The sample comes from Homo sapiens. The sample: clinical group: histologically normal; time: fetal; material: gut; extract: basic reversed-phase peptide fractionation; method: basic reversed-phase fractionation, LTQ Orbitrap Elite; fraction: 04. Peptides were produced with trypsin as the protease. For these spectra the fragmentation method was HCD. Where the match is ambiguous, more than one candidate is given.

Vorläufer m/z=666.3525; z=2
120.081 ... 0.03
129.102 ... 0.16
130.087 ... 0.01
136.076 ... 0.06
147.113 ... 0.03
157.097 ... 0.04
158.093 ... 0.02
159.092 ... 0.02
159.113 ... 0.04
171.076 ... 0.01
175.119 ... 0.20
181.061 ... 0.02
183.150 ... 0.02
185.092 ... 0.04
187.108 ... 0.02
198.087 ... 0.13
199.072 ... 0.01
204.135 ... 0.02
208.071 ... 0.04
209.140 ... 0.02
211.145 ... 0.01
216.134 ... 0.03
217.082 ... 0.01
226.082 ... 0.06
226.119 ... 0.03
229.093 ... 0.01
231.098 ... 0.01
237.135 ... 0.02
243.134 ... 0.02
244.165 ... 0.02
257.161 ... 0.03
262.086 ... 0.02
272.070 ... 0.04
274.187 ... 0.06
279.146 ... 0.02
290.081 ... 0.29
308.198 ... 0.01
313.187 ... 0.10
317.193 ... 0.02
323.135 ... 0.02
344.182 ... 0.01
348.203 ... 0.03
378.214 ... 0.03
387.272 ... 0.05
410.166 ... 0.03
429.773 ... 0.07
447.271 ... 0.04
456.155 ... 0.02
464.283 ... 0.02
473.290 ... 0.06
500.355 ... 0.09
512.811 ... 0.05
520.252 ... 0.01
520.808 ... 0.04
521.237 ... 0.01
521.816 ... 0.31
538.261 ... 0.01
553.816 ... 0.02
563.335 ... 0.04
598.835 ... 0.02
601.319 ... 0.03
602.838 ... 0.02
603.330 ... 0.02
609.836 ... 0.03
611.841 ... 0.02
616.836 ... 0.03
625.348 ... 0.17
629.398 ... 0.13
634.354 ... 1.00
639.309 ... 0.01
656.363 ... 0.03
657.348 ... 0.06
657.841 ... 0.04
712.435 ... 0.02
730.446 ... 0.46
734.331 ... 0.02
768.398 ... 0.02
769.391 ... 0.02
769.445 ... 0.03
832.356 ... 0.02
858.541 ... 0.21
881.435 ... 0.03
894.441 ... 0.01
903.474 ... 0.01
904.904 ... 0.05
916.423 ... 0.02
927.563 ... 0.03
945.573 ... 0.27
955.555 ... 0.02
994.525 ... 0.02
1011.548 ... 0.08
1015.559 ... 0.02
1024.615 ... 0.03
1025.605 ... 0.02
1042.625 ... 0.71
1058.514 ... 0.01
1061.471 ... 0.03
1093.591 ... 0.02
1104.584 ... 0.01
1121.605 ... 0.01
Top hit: (+43.01)-N(+0.98)MPSKTELIVR (0.99)
PTMs: carbamylation on the N-terminus and deamidation on N1
Calculated monoisotopic mass: 1330.6915 Da
Mass error: -0.8 ppm
Intensity explained: 55%
Source protein: Chromodomain-helicase-DNA-binding protein 4 (CHD4, Q14839)
Protein's organism: Homo sapiens
Observed mass: 1330.690 Da
Residues the ladder does not order: N1-M2
Fragment ions:
175.119: y(1)
274.187: y(2)
387.272: y(3)
500.355: y(4)
629.398: y(5)
730.446: y(6)
858.541: y(7)
429.773: y(7)++
945.573: y(8)
473.290: y(8)++
1042.625: y(9)
521.816: y(9)++
290.081: b(2)
832.356: b(7)
1058.514: b(9)
158.093: y(1)-NH3
257.161: y(2)-NH3
712.435: y(6)-H2O
927.563: y(8)-H2O
464.283: y(8)-H2O++
1024.615: y(9)-H2O
1025.605: y(9)-NH3
512.811: y(9)-H2O++
272.070: b(2)-H2O
456.155: b(4)-H2O
262.086: a(2)
657.348: parent-H2O++
657.841: parent-NH3++
157.097: internal PS-CO
185.092: internal PS
216.134: internal SK
231.098: internal TE
243.134: internal EL
313.187: internal PSK
344.182: internal TEL
656.363: internal PSKTEL